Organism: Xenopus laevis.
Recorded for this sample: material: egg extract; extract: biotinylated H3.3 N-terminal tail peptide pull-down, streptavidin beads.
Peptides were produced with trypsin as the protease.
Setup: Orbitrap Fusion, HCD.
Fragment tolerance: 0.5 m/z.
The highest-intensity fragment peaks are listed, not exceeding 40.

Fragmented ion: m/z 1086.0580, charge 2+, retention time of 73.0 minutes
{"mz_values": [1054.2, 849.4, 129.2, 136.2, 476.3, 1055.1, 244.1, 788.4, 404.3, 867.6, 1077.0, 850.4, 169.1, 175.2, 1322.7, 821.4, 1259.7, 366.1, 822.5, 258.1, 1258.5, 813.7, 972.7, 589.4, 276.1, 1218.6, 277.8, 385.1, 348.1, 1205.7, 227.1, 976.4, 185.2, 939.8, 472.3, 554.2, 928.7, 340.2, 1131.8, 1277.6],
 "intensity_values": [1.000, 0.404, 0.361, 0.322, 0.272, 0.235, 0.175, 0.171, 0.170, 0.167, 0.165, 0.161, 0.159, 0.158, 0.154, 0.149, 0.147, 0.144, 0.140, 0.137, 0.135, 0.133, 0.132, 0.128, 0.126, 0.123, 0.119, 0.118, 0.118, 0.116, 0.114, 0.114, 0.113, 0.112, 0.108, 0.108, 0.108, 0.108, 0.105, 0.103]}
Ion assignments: [(276.1, "y2+ +EK"), (476.3, "y4+ +SI"), (589.4, "y5+ +I"), (1322.7, "y12+"), (472.3, "b4+"), (849.4, "b7+ +ITY"), (129.2, "y1-H2O+"), (258.1, "y2-H2O+"), (340.2, "b3-NH3+"), (821.4, "a7+"), (1077.0, "prec-H2O++"), (136.2, "immonium Y"), (850.4, "b7+ iso1")]
First choice: VRTDITYPAGFM(ox)DVISIEK
Estimated probability: 90%
Monoisotopic mass: 2170.0980 Da; Precursor error: +1.6 ppm; Explained intensity: 36%; Bond coverage: 5 of 18; Observed mass: 2170.101 Da; Order taken from the database: V1-D4, I5-Y7, P8-V14, S16-I17, E18-K19